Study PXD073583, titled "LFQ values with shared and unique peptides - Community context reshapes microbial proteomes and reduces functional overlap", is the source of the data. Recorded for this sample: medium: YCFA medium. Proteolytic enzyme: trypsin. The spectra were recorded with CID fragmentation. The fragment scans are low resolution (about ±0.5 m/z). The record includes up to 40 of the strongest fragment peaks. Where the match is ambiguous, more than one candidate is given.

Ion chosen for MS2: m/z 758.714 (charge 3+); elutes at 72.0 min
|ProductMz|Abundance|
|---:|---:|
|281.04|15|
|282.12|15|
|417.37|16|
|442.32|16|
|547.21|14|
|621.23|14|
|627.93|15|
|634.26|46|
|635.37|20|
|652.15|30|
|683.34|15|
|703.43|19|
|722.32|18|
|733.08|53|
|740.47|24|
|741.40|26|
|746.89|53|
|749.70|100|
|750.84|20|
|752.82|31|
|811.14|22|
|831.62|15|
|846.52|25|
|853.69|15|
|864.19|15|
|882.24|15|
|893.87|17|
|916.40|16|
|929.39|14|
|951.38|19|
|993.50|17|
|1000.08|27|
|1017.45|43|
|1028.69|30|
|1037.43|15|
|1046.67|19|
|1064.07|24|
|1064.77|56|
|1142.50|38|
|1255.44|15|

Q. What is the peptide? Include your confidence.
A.
#1 AEIAAIFTSEKEDSFFAQAAK (near certain, 99%)

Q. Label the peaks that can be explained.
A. y4 at 417.37; y11(2+) at 621.23; b13(2+) at 703.43; b14(2+) at 746.89; precursor-H2O(3+) at 752.82; y15(2+) at 853.69; b16(2+) at 893.87; b17(2+) at 929.39; b18(2+) at 993.50; y19(2+) at 1037.43; b20(2+) at 1064.77

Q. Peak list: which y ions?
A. y4, y11, y15 and y19.

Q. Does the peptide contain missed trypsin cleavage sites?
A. Cleavage was missed after K11, for a total of 1.

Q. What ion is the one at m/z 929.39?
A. The peak at m/z 929.39 comes from b17(2+), that is, the first 17 residues (AEIAAIFTSEKEDSFFA), charge 2+.